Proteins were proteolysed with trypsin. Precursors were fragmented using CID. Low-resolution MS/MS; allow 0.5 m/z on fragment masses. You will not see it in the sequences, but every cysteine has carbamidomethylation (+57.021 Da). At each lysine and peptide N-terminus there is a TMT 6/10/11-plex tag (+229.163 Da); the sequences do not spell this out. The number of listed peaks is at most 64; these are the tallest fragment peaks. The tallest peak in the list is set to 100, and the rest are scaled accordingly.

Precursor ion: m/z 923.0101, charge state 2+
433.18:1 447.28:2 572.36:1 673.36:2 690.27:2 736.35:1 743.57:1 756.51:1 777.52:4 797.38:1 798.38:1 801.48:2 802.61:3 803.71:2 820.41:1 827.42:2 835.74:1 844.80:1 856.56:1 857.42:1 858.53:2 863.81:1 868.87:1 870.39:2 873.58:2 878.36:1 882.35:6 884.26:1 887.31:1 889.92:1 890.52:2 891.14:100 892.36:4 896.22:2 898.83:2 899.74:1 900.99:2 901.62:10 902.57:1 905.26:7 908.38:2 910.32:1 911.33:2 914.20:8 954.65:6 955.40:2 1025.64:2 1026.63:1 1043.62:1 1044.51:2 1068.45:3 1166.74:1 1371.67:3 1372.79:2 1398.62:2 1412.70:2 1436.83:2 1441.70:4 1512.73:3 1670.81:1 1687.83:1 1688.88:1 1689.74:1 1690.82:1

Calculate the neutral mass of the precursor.
The value is 1844.006 Da, the product of (m/z − 1.00728) and 2.

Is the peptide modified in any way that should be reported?
Yes, it bears oxidation on M5.

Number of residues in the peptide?
A total of 15 residues.

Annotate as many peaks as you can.
891.14 -> b6; 914.20 -> parent-H2O++; 954.65 -> y9; 802.61 -> b5-H2O; 873.58 -> b6-H2O; 803.71 -> b5-H2O isotope

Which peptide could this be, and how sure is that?
DLNTM(+15.99)APGLTIQAVR, very high

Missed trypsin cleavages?
There are none.

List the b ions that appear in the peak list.
b6.